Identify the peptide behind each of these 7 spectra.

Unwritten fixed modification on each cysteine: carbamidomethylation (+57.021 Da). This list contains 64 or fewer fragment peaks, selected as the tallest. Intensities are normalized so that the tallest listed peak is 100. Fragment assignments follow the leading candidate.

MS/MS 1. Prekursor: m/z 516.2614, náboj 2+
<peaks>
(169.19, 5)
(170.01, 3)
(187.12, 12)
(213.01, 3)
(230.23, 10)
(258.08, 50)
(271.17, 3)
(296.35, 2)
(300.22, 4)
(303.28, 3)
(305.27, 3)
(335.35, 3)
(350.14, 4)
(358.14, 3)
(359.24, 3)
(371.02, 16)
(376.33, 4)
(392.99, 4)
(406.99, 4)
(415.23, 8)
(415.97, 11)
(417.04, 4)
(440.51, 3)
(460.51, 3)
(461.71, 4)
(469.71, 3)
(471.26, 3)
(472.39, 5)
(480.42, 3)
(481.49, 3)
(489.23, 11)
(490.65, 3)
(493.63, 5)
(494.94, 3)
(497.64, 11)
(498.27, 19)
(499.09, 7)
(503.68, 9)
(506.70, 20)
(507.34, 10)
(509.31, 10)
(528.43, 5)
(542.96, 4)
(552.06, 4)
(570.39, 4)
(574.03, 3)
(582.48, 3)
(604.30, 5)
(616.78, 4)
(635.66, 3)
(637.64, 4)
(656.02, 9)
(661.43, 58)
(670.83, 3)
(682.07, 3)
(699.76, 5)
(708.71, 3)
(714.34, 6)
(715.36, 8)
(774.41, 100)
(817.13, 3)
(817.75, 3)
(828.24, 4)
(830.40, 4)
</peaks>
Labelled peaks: 489.23: y5, 604.30: y6 +D, 661.43: y7 +G, 774.41: y8 +L, 258.08: b2 +AW, 371.02: b3 +L, 187.12: y2-NH3, 358.14: y4-H2O, 471.26: y5-H2O, 230.23: a2, 507.34: prec-H2O^2
Matches:
* AWLGDLGDGK | 99%
Modified residues: none; Calculated monoisotopic mass: 1030.5084 Da; Measured neutral mass: 1030.508 Da

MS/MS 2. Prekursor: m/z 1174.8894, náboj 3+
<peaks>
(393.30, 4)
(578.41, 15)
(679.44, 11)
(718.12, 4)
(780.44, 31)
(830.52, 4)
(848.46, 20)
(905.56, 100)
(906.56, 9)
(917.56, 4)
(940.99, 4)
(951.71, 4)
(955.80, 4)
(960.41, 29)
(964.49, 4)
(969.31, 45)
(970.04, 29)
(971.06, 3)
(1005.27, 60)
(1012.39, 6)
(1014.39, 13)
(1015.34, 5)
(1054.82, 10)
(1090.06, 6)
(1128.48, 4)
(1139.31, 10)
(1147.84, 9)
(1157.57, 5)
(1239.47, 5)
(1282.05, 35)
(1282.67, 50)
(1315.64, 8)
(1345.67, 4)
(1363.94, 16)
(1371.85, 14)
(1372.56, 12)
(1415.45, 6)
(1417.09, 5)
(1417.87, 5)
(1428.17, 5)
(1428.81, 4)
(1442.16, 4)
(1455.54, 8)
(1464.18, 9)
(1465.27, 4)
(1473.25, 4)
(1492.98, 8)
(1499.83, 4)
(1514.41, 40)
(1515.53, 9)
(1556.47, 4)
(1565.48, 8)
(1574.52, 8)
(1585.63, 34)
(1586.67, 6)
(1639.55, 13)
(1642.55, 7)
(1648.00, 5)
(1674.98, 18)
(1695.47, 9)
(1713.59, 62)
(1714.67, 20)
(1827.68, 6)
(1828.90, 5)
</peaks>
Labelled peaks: 393.30: y3 +M(+15.99)AR, 578.41: y5 +GQ, 679.44: y6 +T, 780.44: y7 +T, 964.49: y9 +AI, 1239.47: y11 +FQ, 1499.83: y13 +M(+15.99)I, 905.56: y16^2 +NPV, 940.99: y17^2 +A, 969.31: y18^2 +G, 1005.27: y19^2 +A, 1054.82: y20^2 +V, 1090.06: y21^2 +A, 1282.05: y25^2, 1363.94: y26^2 +Y, 1428.17: y27^2 +E, 1574.52: y29^2 +YE, 1648.00: y30^2 +F, 960.41: b7, 1128.48: b9 +PA, 1415.45: b12 +SEA, 1514.41: b13 +V, 1585.63: b14 +A, 1642.55: b15 +G, 1713.59: b16 +A, 1827.68: b17 +N, 1012.39: b19^2 +PV, 1315.64: b24^2, 1372.56: b25^2 +I, 1473.25: b27^2 +TT, 1639.55: b30^2 +GQM(+15.99), 1674.98: b31^2 +A, 1695.47: y31-H2O^2, 1464.18: b27-H2O^2, 848.46: y15^2 or b16-H2O^2, 1515.53: b13 13C, 1586.67: b14 13C, 1714.67: b16 13C
Matches:
* DIFYEEYPASEAVAGANPVM(+15.99)IFQAITTGQM(+15.99)AR | 99%
Modified residues: oxidation on M20 and oxidation on M30; Calculated monoisotopic mass: 3521.6483 Da; Measured neutral mass: 3521.646 Da

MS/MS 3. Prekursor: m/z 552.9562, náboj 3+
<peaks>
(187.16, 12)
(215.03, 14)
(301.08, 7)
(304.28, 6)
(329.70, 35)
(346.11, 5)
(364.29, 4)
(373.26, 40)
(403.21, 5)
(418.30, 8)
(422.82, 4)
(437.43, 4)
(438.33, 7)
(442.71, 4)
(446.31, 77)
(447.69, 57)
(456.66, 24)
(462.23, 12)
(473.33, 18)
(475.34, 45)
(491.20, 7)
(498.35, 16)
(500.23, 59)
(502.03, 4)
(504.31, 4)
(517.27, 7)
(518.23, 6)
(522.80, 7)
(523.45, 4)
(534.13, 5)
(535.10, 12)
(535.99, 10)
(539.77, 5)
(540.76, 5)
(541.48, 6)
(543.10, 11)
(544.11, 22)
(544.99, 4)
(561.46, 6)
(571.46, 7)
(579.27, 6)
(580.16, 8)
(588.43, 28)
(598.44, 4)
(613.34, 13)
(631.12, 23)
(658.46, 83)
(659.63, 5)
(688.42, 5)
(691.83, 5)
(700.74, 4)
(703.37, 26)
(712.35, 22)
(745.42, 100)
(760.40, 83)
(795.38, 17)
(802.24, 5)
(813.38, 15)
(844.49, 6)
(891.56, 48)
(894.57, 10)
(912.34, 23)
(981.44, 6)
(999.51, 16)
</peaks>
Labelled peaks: 462.23: y4, 561.46: y5 +V, 658.46: y6 +P, 329.70: y6^2, 745.42: y7 +S, 373.26: y7^2, 844.49: y8 +V, 422.82: y8^2, 473.33: y9^2 +T, 522.80: y10^2 +V, 580.16: y11^2 +D, 498.35: b5, 613.34: b6 +D, 712.35: b7 +V, 813.38: b8 +T, 456.66: b9^2 +V, 999.51: b10 +S, 500.23: b10^2, 598.44: b12^2 +PV, 795.38: b8-H2O, 894.57: b9-H2O, 447.69: b9-H2O^2, 539.77: b11-H2O^2, 659.63: y6 13C
Matches:
* AGQQIDVTVSPVESAR | 99%
Modified residues: none; Calculated monoisotopic mass: 1655.8479 Da; Measured neutral mass: 1655.847 Da

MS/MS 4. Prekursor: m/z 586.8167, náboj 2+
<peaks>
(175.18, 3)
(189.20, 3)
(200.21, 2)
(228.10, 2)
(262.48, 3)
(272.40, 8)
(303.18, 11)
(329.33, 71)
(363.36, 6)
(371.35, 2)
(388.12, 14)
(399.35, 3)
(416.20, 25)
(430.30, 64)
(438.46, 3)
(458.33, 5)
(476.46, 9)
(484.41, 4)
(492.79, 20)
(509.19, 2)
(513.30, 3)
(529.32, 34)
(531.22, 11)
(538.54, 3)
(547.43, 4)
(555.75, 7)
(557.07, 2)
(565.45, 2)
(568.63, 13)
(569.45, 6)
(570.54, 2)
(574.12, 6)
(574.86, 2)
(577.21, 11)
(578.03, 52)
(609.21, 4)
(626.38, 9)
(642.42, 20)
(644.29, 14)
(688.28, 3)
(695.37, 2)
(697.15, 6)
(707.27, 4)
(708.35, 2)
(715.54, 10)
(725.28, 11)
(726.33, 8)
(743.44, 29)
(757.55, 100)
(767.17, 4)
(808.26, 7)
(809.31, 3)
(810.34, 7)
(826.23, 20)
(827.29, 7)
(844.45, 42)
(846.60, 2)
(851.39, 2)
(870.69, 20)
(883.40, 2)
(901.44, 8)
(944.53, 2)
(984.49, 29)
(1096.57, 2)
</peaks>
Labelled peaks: 175.18: y1 +R, 329.33: y3 +GP, 430.30: y4 +T, 529.32: y5 +V, 642.42: y6 +L, 757.55: y7 +D, 870.69: y8 +I, 984.49: y9 +N, 492.79: y9^2, 189.20: b2 +ST, 303.18: b3 +N, 416.20: b4 +I, 531.22: b5 +D, 644.29: b6 +L, 743.44: b7 +V, 844.45: b8 +T, 901.44: b9 +G, 399.35: b4-NH3, 513.30: b5-H2O, 626.38: b6-H2O, 883.40: b9-H2O, 578.03: prec-H2O^2
Matches:
* STNIDLVTGPR | 99%
Modified residues: none; Calculated monoisotopic mass: 1171.6197 Da; Measured neutral mass: 1171.619 Da

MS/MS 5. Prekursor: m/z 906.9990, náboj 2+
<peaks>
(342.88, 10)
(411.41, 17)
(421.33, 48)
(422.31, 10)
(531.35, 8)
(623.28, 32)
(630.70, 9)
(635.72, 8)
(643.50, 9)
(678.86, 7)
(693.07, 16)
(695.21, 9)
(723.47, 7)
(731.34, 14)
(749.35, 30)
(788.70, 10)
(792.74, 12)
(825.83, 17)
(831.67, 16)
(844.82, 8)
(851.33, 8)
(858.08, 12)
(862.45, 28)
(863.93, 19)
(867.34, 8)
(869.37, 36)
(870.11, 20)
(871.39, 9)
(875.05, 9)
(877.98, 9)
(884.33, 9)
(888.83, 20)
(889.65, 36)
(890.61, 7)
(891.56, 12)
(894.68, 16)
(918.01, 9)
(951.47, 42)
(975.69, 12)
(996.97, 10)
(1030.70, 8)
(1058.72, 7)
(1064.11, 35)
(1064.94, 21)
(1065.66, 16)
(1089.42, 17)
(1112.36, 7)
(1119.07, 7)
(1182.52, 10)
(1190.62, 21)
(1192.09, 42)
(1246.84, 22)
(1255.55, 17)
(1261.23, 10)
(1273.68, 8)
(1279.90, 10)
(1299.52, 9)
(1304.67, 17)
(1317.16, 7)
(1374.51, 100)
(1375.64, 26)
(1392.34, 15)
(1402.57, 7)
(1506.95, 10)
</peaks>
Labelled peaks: 421.33: y3 +NCK, 749.35: y6 +NTI, 862.45: y7 +I, 975.69: y8 +I, 1089.42: y9 +N, 1190.62: y10 +T, 1402.57: y12 +VI, 411.41: b4, 623.28: b6 +VI, 951.47: b9 +TNI, 1279.90: b12 +INT, 1506.95: b14 +IN, 731.34: y6-H2O, 422.31: y3 13C
Matches:
* (-17.03)-QISVVITNIINTINCK | 99%
Modified residues: cyclisation to pyroglutamate on the N-terminus; Calculated monoisotopic mass: 1811.9815 Da; Measured neutral mass: 1811.983 Da

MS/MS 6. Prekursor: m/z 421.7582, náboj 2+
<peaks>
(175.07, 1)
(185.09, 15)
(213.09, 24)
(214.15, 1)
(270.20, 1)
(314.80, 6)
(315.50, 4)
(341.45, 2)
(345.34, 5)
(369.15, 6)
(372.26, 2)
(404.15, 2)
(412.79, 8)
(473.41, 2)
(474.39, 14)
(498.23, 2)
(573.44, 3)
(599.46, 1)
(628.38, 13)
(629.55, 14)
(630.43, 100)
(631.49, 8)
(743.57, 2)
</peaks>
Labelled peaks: 345.34: y3 +AVR, 474.39: y4 +E, 573.44: y5 +V, 630.43: y6 +G, 213.09: b2 +LV, 369.15: b4 +GV, 185.09: a2, 412.79: prec-H2O^2, 631.49: y6 13C
Matches:
* LVGVEAVR | 98%
Modified residues: none; Calculated monoisotopic mass: 841.5022 Da; Source protein: Uncharacterized protein (BN1708_000298, A0A0G4KCY4); Taxon: Verticillium longisporum; Measured neutral mass: 841.502 Da

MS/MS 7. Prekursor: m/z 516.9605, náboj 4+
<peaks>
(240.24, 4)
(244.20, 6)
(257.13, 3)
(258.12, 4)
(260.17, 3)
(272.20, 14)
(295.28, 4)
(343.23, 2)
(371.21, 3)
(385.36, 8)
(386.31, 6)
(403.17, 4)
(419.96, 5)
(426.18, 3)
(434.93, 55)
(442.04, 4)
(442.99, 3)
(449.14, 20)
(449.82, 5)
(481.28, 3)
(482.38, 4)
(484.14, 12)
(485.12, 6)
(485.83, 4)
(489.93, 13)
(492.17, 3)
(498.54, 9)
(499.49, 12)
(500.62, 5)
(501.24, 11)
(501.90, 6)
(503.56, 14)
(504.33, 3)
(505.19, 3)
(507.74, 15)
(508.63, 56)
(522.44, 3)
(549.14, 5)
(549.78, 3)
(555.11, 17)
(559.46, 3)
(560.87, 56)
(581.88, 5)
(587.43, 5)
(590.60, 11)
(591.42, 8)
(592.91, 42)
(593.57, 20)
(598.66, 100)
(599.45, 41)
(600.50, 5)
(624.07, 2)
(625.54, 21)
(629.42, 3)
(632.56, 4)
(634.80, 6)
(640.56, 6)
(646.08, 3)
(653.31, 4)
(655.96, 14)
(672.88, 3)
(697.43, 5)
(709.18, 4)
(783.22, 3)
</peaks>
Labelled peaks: 434.93: y7^2, 449.14: y11^3, 503.56: y12^3 +Y, 272.20: b2 +(-17.03)-QC, 501.24: b4 +ND, 244.20: a2, 385.36: y3-H2O or y6^2, 484.14: b4-NH3 or y8-NH3^2, 560.87: y9^2 or y14^3
Matches:
* (-17.03)-QCNDGYSHHDVHNDQQK | 99%
Modified residues: cyclisation to pyroglutamate on the N-terminus; Calculated monoisotopic mass: 2063.8140 Da; Measured neutral mass: 2063.813 Da

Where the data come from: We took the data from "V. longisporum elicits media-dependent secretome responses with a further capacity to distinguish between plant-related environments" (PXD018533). Sampled organism(s): Verticillium longisporum. Recorded for this sample: strain: Vl43; material: culture supernatant (exoproteome); medium: simulated xylem medium; time: 4 days in test medium after 4 days pre-culture. Digestion was done with trypsin. Spectra were acquired by CID fragmentation; the instrument was LTQ Orbitrap Velos. The fragment scans are low resolution (about ±0.5 m/z).